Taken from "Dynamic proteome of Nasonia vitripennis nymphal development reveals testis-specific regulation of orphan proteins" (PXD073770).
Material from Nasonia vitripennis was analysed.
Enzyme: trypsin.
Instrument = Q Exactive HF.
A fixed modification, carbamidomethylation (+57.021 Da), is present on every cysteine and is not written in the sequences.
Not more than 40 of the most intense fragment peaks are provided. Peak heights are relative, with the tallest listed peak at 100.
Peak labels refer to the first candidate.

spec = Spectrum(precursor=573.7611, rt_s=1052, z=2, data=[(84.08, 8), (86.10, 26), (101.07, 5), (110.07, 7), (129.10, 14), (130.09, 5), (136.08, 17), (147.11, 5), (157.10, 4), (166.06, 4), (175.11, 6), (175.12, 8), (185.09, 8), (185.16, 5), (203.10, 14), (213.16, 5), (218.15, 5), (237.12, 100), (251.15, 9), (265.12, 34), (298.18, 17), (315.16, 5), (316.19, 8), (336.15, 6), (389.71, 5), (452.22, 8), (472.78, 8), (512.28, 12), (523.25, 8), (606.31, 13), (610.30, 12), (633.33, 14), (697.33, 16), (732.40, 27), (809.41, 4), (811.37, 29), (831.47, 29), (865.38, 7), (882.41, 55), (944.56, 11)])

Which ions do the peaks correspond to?
175.12 -> y1 +R, 452.22 -> y4 +GGY, 610.30 -> y6 +SA, 697.33 -> y7 +S, 811.37 -> y8 +N, 882.41 -> y9 +A, 265.12 -> b2 +TY, 336.15 -> b3 +A, 865.38 -> y9-NH3, 237.12 -> a2, 136.08 -> immonium Y

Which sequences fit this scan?
TYANSSAGGYR - 0.99

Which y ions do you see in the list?
y1, y4, y6, y7, y8 and y9.

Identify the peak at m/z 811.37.
What appears at m/z 811.37 is y8, namely the last 8 residues (NSSAGGYR), charge 1+.